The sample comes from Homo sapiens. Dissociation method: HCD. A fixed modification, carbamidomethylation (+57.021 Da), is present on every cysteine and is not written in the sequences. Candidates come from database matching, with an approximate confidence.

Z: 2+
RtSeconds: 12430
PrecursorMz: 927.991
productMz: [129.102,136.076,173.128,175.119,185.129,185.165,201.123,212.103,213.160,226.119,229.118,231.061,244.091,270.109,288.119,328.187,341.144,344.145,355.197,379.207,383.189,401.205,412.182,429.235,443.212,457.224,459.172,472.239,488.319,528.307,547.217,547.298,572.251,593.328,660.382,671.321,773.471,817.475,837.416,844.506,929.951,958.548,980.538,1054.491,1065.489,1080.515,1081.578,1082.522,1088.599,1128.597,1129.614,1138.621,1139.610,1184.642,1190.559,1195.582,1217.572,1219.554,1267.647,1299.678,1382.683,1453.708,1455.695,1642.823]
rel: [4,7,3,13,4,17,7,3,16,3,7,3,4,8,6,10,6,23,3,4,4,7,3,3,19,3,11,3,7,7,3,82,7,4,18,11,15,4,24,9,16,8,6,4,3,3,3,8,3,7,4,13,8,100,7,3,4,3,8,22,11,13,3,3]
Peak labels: 175.119 (y1), 379.207 (y3), 547.298 (y5), 660.382 (y6), 773.471 (y7), 844.506 (y8), 958.548 (y9), 1184.642 (y11), 1299.678 (y12), 1642.823 (y15), 213.160 (b2), 328.187 (b3), 443.212 (b4), 671.321 (b6), 1195.582 (b11), 185.165 (a2), 185.129 (internal-AL), 201.123 (internal-LD-CO), 226.119 (internal-PAG), 229.118 (internal-LD), 231.061 (internal-DD), 244.091 (internal-EN), 341.144 (internal-PEN), 344.145 (internal-LDD), 412.182 (internal-PENA), 459.172 (internal-DDLD)
Suggested sequence: VLDDLDPENALLPAGFR
Probability: 90%
Modifications: none
Calculated mass: 1853.9523 Da
Intensity explained: 64%
Backbone bonds with an ion: 12 of 16
Source protein: Tropomodulin-3 (TMOD3, Q9NYL9)
Location: 35-51
Taxon: Homo sapiens
Precursor neutral mass: 1853.967 Da